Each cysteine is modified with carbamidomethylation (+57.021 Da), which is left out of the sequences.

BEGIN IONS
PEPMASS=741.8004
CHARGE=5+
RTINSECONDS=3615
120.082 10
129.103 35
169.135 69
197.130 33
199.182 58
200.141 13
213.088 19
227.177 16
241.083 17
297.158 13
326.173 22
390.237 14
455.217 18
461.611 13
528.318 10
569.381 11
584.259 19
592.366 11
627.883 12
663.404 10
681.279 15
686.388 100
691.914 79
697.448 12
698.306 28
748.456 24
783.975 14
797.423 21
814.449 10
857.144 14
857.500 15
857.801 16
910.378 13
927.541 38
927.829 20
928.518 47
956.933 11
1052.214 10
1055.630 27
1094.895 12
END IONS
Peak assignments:
y4: 390.237
y7: 686.388
y8: 814.449
y9: 927.541
y10: 1055.630
y10++: 528.318
y11++: 592.366
y12++: 627.883
y13++: 663.404
y14++: 691.914
y14+++: 461.611
y15++: 748.456
y16++: 783.975
y24+++: 857.144
y26+++: 927.829
y30+++: 1094.895
b2: 227.177
y1-H2O: 129.103
y2-H2O: 200.141
y8-NH3: 797.423
a2: 199.182
PV-CO internal: 169.135
PV internal: 197.130
PD internal: 213.088
QPA internal: 297.158
PVE internal: 326.173
PVEE internal: 455.217
PVEEE internal: 584.259
PVEEEN internal: 698.306
imm F: 120.082
Match: IIPVEEENPDFWNRQAAEALGAAKKLQPAQTAAK [0.90]
Precursor mass error: +9.0 ppm
Matched intensity: 82%
Bond coverage: 15 of 33
From protein: Alkaline phosphatase, germ cell type (ALPG, P10696)
Order taken from the database: P3-V4, E5-N8, P9-D10, F11-E18, P28-Q30, T31-K34

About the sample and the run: organism=Homo sapiens. Fragment ions were generated by HCD.